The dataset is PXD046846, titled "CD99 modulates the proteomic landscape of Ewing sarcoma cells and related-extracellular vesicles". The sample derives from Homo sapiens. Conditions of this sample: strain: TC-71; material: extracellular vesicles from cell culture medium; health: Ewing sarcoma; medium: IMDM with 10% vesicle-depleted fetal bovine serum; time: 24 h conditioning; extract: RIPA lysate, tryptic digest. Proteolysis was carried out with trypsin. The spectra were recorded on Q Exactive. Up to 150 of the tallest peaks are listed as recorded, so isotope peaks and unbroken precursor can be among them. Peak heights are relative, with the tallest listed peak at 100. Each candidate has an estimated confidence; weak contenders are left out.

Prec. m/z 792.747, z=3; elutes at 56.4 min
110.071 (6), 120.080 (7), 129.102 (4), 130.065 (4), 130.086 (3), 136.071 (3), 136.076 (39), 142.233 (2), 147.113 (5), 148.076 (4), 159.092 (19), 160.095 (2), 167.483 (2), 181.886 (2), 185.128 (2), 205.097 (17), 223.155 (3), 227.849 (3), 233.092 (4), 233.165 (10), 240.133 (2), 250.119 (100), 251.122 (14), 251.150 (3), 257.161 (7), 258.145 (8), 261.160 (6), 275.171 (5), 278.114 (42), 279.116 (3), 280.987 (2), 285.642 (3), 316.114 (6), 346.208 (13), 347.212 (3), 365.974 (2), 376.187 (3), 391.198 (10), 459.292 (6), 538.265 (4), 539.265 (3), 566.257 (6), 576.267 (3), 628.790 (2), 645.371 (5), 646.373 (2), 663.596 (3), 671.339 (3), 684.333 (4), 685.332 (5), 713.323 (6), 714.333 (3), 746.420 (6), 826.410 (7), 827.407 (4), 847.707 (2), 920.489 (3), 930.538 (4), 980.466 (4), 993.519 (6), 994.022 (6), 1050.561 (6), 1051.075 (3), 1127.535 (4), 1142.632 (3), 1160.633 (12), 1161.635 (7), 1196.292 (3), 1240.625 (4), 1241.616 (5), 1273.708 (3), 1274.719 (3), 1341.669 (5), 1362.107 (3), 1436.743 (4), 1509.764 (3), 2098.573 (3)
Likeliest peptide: [Carbamidomethyl]-GYIFIDEAHITEALTWLAQK [moderate, 75%]
Marked peaks:
* 147.113 = y1
* 275.171 = y2
* 346.208 = y3
* 459.292 = y4
* 645.371 = y5
* 746.420 = y6
* 930.538 = y8
* 1160.633 = y10
* 1273.708 = y11
* 993.519 = y17²⁺
* 278.114 = b2
* 391.198 = b3
* 538.265 = b4
* 129.102 = y1-H2O
* 130.086 = y1-NH3
* 257.161 = y2-H2O
* 258.145 = y2-NH3
* 1142.632 = y10-H2O
* 250.119 = a2
* 185.128 = int(AL)
* 223.155 = int(HI-CO)
* 233.165 = int(IF-CO)
* 251.150 = int(HI)
* 261.160 = int(IF)
* 316.114 = int(DEA)
* 376.187 = int(FID)
* 110.071 = immonium H
* 120.080 = immonium F
* 136.076 = immonium Y
* 159.092 = immonium W
* 160.095 = immonium W M+1
* 251.122 = a2 M+1
* 279.116 = b2 M+1
* 347.212 = y3 M+1
* 646.373 = y5 M+1
* 994.022 = y17²⁺ M+1
* 1161.635 = y10 M+1
* 1274.719 = y11 M+1